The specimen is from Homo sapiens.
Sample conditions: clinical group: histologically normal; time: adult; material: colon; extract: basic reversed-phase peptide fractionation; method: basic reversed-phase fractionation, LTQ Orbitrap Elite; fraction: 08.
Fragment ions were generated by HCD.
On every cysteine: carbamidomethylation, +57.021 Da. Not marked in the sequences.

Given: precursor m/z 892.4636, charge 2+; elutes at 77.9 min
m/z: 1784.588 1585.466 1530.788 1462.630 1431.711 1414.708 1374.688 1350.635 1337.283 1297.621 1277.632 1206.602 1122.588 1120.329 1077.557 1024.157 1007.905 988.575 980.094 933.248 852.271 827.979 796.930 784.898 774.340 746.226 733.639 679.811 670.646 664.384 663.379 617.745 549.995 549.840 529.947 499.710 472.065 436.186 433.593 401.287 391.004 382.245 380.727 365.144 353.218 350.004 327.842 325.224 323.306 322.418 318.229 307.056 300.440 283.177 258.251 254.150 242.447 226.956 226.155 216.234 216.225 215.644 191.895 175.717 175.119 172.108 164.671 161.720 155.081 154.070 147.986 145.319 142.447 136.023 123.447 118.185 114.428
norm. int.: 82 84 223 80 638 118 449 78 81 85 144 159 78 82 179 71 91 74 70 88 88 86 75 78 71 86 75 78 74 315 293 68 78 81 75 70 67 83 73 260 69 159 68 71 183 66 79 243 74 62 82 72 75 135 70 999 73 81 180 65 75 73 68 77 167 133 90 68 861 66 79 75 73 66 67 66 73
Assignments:
254.150 → b3
155.081 → b2
1431.711 → y13
1374.688 → y12
663.379 → y5
401.287 → y3
325.224 → a4
1530.788 → y14
353.218 → b4
226.155 → a3
1077.557 → y9
175.119 → y1
1206.602 → y10
1277.632 → y11
Sequence: PGVVGPAEADIDFDIIR [confident]
Modified residues: none | Chemical formula: C80H126N20O26 | Precursor mass error: -1.4 ppm | Intensity explained: 49% | Bond coverage: 10 of 16 | Protein: Filamin-A (FLNA, P21333) | Position in protein: 812-828